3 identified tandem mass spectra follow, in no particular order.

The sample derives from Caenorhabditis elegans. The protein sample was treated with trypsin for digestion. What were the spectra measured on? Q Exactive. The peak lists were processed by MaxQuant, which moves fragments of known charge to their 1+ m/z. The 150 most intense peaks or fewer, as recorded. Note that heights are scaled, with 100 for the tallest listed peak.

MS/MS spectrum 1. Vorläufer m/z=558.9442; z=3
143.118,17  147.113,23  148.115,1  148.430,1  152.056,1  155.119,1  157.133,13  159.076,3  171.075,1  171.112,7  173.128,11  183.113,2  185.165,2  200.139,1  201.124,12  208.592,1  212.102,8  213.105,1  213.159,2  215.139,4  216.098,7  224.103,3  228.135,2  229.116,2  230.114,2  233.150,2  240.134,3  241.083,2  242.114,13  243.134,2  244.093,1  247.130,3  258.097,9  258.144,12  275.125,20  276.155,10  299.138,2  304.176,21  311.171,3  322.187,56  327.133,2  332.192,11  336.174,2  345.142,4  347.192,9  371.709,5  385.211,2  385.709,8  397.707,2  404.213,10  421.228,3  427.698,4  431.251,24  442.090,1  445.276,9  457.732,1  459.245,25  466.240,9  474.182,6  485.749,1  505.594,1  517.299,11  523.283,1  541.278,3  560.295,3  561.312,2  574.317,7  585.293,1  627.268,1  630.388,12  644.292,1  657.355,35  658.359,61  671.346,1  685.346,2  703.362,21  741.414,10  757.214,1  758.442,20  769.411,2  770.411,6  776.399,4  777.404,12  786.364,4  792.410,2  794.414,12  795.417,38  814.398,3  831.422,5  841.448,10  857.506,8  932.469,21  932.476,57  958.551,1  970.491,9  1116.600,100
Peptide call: AVTNEEVTQEELGGAK [firm]
Modified residues: none
Intensity explained: 17%
Order not fixed by the main ion series: A1-V2, T3-E6, G13-A15
Explained peaks: 147.113 y1, 332.192 y4, 445.276 y5, 574.317 y6, 703.362 y7, 831.422 y8, 932.469 y9, 171.112 b2, 644.292 b6, 200.139 y2-H2O, 201.124 y2-NH3, 258.144 y3-NH3, 685.346 y7-H2O, 814.398 y8-NH3, 457.732 y9-H2O(2+), 627.268 b6-NH3, 143.118 a2, 148.115 y1 isotope

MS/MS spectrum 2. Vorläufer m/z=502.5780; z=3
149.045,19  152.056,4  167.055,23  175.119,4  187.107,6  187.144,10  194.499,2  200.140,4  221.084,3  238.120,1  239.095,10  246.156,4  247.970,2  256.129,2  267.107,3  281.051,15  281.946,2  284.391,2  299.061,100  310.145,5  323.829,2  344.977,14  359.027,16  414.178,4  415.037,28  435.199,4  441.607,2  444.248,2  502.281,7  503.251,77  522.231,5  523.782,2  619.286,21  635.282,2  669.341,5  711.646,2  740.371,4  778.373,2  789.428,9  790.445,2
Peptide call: EHFIAAAFPSAC[Carbamidomethyl]GK [firm]
Modified residues: carbamidomethylation on C12
Intensity explained: 13%
Order not fixed by the main ion series: E1-H2, I4-A6, A11-K14
Explained peaks: 435.199 y4, 522.231 y5, 619.286 y6, 310.145 y6(2+), 267.107 b2, 414.178 b3, 669.341 b6, 740.371 b7, 187.107 y2-NH3

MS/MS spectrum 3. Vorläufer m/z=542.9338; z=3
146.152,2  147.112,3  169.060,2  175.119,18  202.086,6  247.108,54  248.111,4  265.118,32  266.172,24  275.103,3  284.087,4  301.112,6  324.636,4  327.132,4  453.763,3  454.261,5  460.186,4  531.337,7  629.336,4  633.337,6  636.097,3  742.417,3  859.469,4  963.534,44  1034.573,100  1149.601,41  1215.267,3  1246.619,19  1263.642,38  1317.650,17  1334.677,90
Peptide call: EYANDAGFLDSIRR [firm]
Modified residues: none
Intensity explained: 81%
Order not fixed by the main ion series: E1-Y2, F8-D10, S11-R13
Explained peaks: 175.119 y1, 531.337 y4, 266.172 y4(2+), 453.763 y7(2+), 963.534 y8, 1034.573 y9, 1149.601 y10, 1263.642 y11, 1334.677 y12, 629.336 y5-NH3, 742.417 y6-NH3, 1246.619 y11-NH3, 1317.650 y12-NH3, 275.103 b2-H2O, 460.186 b4-H2O, 265.118 a2, 301.112 int AND